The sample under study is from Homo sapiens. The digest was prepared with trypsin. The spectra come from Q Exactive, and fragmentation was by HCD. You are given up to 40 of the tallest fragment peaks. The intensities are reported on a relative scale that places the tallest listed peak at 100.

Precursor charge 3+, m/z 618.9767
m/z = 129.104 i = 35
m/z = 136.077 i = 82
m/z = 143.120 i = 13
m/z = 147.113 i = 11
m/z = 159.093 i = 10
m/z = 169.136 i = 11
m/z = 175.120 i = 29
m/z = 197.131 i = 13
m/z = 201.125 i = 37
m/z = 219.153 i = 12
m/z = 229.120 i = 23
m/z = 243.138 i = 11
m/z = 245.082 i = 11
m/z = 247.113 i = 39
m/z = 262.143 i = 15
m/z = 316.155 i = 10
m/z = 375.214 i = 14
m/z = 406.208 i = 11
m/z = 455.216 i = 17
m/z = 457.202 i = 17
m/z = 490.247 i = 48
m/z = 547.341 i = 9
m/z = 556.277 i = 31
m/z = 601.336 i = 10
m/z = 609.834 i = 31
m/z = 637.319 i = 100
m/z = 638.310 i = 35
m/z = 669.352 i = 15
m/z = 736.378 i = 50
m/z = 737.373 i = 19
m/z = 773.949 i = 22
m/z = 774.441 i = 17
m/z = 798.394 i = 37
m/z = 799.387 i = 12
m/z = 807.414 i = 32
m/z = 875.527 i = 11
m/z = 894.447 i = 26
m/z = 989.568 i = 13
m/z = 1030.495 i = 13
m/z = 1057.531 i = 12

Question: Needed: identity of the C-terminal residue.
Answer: It is arginine (R).

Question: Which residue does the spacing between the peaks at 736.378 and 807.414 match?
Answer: Gap: 71.036 | Match: alanine (A) | Residue mass: 71.037

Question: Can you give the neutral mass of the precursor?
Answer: The calculation (m/z − 1.00728) × 3 returns 1853.908 Da.

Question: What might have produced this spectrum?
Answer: TPEEVIEYSAVFWER (firm)

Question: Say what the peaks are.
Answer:
136.077  immonium Y
159.093  immonium W
175.120  y_1+
201.125  internal EV-CO
229.120  internal EV
243.138  internal IE
455.216  internal PEEV
457.202  b_4+
490.247  y_3+
637.319  y_4+
669.352  b_6+
736.378  y_5+
798.394  b_7+
807.414  y_6+
894.447  y_7+
1030.495  b_9-H2O+
1057.531  y_8+

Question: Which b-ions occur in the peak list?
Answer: b4, b6 and b7.

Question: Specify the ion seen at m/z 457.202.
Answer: Assignment for m/z 457.202: b_4+, i.e. the first 4 residues (TPEE), charge 1+.